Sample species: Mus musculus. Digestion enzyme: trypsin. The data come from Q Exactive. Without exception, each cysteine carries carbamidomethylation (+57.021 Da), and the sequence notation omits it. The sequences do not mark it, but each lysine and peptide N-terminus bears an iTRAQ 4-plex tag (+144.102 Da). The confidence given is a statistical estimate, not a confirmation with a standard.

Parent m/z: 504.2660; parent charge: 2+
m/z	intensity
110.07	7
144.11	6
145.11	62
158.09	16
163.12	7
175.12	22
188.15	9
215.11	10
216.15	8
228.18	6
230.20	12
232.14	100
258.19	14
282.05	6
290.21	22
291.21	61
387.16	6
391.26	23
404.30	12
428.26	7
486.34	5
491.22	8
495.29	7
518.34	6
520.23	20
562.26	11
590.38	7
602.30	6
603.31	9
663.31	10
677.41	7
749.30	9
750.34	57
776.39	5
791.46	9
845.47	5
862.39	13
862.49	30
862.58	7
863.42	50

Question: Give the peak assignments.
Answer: 175.12 y1 +R; 232.14 y2 +G; 491.22 y5 +SGD; 562.26 y6 +A; 663.31 y7 +T; 750.34 y8 +S; 258.19 b1 +I; 776.39 b7; 158.09 y1-17; 215.11 y2-17; 387.16 y4-17; 428.26 b3-18; 230.20 a1; 145.11 whole tag

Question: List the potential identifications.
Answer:
#1 ISTASGDGR (confident, 99%)

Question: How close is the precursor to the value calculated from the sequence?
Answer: The mass error is +0.9 ppm, as the calculated m/z is 504.2655.